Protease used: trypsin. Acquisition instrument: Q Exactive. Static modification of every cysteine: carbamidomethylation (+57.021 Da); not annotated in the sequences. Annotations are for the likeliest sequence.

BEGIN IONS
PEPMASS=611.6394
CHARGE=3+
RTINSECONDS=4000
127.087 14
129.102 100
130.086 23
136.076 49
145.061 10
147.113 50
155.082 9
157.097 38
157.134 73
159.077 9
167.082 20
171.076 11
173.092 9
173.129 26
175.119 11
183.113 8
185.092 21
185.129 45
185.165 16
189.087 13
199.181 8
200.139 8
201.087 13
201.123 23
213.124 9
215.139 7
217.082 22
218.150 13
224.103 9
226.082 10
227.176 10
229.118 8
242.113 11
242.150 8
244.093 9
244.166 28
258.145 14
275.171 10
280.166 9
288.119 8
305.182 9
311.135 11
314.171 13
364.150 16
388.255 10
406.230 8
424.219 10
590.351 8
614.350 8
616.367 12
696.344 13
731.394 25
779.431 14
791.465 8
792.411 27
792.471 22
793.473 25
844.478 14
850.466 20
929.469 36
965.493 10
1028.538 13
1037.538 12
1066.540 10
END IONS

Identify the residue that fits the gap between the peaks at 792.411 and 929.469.
A gap of 137.058 fits histidine (H), residue mass 137.059.

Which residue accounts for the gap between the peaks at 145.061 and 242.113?
The peaks are 97.052 apart, matching proline (P) with residue mass 97.053.

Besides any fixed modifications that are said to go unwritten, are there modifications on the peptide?
Modifications to report: none.

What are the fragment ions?
y1+ at 147.11, y2+ at 218.15, y3+ at 305.18, y4+ at 406.23, y6+ at 590.35, y8+ at 792.41, y9+ at 929.47, y10+ at 1028.54, y13++ at 696.34, b2+ at 145.06, b3+ at 242.11, y1-H2O+ at 129.10, y1-NH3+ at 130.09, y2-H2O+ at 200.14, y2-NH3+ at 201.12, b3-H2O+ at 224.10, b4-H2O+ at 311.14, b5-H2O+ at 424.22, int(LAE) at 314.17, int(AEY) at 364.15, immonium Y at 136.08

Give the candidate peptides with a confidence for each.
SGPSLAEYVHSDLATSAK [very strong]
Probable second peptide in the scan: GVTDAYDLLQK/2 at m/z 611.82, with b2+ at 157.10, b3+ at 258.15, y2+ at 275.17, y3+ at 388.26, y5+ at 616.37, y6+ at 779.43, y7+ at 850.47, y8+ at 965.49, y9+ at 1066.54